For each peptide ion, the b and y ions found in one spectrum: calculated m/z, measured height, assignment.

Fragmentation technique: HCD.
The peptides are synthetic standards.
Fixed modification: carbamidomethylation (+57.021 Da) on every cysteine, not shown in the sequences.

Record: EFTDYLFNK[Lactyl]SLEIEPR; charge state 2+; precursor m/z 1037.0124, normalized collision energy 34
175.119 356 y1
272.172 999 y2
401.214 186 y3
514.298 272 y4
756.425 185 y6
843.457 372 y7
1043.573 190 y8
1157.616 434 y9
1304.684 737 y10
1417.769 433 y11

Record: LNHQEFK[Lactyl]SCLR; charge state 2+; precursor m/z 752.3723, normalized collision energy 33
175.119 845 y1
288.203 106 y2
365.193 999 b3
493.252 313 b4
622.294 186 b5
769.363 100 b6
969.479 91 b7

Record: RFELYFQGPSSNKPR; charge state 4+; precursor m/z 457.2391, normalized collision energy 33
175.119 265 y1
257.658 11 y4++
262.480 25 y7+++
272.172 343 y2
301.174 31 y5++
304.177 54 b2
344.690 76 y6++
393.217 284 y7++
400.267 110 y3
421.728 558 y8++
433.219 756 b3
485.757 90 y9++
514.310 164 y4
546.303 999 b4
559.291 87 y10++
601.342 247 y5
688.374 497 y6
709.367 870 b5
785.426 321 y7
842.448 544 y8
856.435 112 b6
970.506 36 y9

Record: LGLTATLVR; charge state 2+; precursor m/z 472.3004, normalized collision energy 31
171.113 297 b2
175.119 351 y1
274.187 83 y2
280.182 18 y5++
284.197 142 b3
385.245 123 b4
387.248 351 y7++
488.319 343 y4
559.356 523 y5
660.404 999 y6
773.488 224 y7
830.509 544 y8